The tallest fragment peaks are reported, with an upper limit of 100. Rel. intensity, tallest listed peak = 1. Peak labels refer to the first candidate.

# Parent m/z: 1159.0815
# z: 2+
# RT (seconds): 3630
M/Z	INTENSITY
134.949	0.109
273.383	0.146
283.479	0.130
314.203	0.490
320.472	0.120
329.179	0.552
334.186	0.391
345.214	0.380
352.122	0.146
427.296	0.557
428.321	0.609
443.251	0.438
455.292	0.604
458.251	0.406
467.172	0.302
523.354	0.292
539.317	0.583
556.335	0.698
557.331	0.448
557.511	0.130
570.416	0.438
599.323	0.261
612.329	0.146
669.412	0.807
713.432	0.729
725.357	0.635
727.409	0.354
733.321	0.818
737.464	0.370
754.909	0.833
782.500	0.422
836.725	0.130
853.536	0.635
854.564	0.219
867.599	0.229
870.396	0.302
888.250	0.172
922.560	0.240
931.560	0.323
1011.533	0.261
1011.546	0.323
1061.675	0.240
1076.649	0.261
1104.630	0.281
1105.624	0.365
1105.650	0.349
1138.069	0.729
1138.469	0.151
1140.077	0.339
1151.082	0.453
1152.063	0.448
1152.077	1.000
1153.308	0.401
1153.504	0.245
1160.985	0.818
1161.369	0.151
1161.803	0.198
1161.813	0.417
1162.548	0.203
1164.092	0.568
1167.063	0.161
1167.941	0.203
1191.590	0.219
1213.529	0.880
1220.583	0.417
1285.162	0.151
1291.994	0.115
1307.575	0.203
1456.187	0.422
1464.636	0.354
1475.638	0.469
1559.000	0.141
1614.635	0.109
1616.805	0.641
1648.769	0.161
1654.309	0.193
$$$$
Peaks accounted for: y6 = 870.396 | y9 = 1213.529 | y11 = 1464.636 | y13 = 1648.769 | b3 = 314.203 | b4 = 443.251 | b5 = 556.335 | b6 = 669.412 | b7 = 782.500 | b8 = 853.536 | b10 = 1104.630 | a10 = 1076.649 | b10+i = 1105.624
Putative IDs: {"TIVELLIANHPMDC(cam)LYC(cam)VR": "90%"}
PTMs: carbamidomethylation on C14 and carbamidomethylation on C17
Elemental formula: C101H165N27O29S3
Calculated monoisotopic mass: 2316.1429 Da
Precursor error: +2.4 ppm
Cleavages seen: 8 of 18
Precursor neutral mass: 2316.148 Da
Order not fixed by the main ion series: T1-V3, N9-H10, P11-D13, C14-R19

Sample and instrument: The sample is from Candidatus Lokiarchaeum ossiferum. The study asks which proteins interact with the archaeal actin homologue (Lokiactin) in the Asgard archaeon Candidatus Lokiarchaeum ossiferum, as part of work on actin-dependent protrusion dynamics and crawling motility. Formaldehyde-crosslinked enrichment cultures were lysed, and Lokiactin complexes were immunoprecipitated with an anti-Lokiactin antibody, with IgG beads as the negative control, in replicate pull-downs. Experimental condition: material: formaldehyde-crosslinked cell lysate; treatment: anti-Lokiactin antibody pull-down; extract: immunoprecipitation, on-bead digest. The enzyme used for digestion was trypsin. MS instrument: timsTOF HT.